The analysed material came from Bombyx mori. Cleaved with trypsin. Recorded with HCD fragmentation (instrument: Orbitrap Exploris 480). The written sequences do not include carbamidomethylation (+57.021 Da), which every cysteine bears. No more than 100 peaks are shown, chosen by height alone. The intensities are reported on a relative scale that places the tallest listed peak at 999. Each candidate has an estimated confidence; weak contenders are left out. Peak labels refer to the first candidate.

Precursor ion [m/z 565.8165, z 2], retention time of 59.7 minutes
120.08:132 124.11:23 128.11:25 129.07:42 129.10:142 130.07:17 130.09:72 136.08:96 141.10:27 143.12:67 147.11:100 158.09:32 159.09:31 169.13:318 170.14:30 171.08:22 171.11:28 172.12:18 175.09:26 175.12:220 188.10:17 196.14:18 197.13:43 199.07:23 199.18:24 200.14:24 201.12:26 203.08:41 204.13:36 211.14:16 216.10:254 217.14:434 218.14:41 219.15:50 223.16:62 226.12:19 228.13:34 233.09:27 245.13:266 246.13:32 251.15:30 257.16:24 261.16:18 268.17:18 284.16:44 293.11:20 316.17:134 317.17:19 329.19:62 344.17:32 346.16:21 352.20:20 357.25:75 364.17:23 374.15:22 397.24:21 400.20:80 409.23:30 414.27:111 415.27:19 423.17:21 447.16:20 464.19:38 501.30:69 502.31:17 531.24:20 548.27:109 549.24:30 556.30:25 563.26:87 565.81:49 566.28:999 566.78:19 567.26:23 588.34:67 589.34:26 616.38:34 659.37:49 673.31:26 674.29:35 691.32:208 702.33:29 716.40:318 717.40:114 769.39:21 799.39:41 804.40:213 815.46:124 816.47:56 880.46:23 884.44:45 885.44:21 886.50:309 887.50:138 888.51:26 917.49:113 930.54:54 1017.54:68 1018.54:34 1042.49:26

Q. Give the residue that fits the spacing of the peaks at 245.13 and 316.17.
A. The gap comes to 71.04. The residue that fits is alanine (A), residue mass 71.04.

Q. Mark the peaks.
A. y1-H2O at 129.10, y1-NH3 at 130.09, y1 at 147.11, a2 at 217.14, a2 13C at 218.14, int(AVG) at 228.13, b2 at 245.13, b2 13C at 246.13, int(GPL) at 268.17, b3 at 316.17, b3 13C at 317.17, y3 at 357.25, y4-NH3 at 397.24, y4 at 414.27, y4 13C at 415.27, y5 at 501.30, y5 13C at 502.31, y6 at 588.34, y7 at 659.37, y8 at 716.40, y8 13C at 717.40, y9 at 815.46, y9 13C at 816.47, y10 at 886.50, y10 13C at 887.50, y10 13C2 at 888.51, y11 at 1017.54, y11 13C at 1018.54

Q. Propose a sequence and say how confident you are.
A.
* IMAVGASSGPLK | 99%
Apparently also in the isolation window: TNLLQVCER (2+, m/z 566.79): y1 at 175.12, b2 at 216.10, b3 at 329.19, y3 at 464.19, y4 at 563.26, y5 at 691.32, y6 at 804.40, y7 at 917.49